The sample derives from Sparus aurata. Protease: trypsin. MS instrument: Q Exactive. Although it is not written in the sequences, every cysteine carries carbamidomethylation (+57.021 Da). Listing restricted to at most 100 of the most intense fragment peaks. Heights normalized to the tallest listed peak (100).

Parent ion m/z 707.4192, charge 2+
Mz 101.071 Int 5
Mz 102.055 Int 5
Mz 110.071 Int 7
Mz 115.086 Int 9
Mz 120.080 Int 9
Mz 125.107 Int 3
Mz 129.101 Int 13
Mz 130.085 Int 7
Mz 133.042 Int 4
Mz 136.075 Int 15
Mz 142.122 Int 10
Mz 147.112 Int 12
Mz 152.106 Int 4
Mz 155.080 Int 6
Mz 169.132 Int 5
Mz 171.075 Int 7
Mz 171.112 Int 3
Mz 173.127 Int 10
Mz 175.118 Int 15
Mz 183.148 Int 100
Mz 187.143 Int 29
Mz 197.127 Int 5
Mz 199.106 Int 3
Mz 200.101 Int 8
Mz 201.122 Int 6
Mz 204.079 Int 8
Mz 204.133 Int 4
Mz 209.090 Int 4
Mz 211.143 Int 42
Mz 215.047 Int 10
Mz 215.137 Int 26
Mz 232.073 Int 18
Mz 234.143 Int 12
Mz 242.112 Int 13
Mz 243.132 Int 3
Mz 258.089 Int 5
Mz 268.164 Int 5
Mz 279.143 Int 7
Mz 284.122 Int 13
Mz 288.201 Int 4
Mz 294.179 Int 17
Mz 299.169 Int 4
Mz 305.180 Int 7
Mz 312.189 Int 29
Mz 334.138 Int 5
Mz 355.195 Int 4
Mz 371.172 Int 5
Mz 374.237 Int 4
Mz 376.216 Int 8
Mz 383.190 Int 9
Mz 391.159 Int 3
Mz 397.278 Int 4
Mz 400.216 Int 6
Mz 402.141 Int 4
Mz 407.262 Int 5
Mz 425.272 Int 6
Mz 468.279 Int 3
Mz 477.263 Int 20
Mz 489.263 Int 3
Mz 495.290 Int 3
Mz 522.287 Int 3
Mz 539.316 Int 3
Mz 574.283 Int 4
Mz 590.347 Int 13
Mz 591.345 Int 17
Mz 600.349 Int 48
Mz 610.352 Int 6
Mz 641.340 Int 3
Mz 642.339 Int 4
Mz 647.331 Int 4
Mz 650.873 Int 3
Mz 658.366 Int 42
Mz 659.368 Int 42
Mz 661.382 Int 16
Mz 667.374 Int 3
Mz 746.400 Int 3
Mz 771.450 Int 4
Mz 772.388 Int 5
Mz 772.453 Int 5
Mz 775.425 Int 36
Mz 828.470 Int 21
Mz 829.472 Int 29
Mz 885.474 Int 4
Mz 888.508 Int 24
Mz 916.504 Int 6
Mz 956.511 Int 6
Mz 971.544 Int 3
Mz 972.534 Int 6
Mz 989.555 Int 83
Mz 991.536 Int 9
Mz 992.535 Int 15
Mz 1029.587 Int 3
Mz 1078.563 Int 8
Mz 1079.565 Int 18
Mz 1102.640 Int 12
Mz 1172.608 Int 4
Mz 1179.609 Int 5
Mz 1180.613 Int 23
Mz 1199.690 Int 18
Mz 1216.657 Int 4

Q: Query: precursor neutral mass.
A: A neutral mass of 1412.824 Da follows from (m/z − 1.00728) × 2.

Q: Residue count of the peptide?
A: Peptide length = 14 residues.

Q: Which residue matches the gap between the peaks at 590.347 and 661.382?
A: Delta = 71.035; match: alanine (A) (residue mass 71.037).

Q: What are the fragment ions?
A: 129.101 y1-H2O+, 130.085 y1-NH3+, 147.112 y1+, 187.143 a2+, 197.127 b2-H2O+, 215.137 b2+, 234.143 y2+, 294.179 b3-H2O+, 299.169 int(LNA), 305.180 y3+, 312.189 b3+, 376.216 y4+, 397.278 a4+, 400.216 int(TLNA), 407.262 b4-H2O+, 425.272 b4+, 477.263 y5+, 539.316 int(PITLN), 590.347 y6+, 591.345 y12-H2O++, 600.349 y12++, 610.352 int(PITLNA), 650.873 y13++, 661.382 y7+, 775.425 y8+, 888.508 y9+, 971.544 y10-H2O+, 972.534 y10-NH3+, 989.555 y10+, 1102.640 y11+, 1199.690 y12+

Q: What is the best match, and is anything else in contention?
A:
* LTPITLNAITAASK (almost certain)
Likely interfering peptide: ACTSYGIPCILR (2+, m/z 705.85): 175.118 y1+, 232.073 b2+, 288.201 y2+, 658.366 y5+, 771.450 y6+, 828.470 y7+, 991.536 y8+, 1078.563 y9+, 1179.609 y10+